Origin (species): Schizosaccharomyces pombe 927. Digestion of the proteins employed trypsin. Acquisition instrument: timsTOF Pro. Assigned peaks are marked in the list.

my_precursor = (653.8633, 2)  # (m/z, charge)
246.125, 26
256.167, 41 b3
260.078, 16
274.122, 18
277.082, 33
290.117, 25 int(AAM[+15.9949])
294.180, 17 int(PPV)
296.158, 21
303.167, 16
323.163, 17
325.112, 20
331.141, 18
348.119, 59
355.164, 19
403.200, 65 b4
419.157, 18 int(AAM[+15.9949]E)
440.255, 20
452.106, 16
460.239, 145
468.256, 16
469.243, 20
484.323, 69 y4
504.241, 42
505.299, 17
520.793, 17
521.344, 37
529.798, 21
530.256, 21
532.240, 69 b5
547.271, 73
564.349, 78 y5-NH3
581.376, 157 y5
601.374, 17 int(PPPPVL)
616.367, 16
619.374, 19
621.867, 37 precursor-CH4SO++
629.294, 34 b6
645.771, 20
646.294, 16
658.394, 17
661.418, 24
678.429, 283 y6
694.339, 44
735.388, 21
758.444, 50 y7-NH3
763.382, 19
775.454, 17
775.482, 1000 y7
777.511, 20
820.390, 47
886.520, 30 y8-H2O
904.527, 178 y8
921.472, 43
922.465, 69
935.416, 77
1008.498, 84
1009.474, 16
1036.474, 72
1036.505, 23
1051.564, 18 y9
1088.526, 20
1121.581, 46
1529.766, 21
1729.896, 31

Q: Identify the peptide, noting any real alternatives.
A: LAAM[+15.9949]EPPPPVLR (very high)
Probably mixed in: GQISGGIFSPSEK, charge 2, m/z 653.83; its peaks: 460.239 -> y4 | 547.271 -> y5 | 694.339 -> y6 | 921.472 -> y9 | 1008.498 -> y10 | 1121.581 -> y11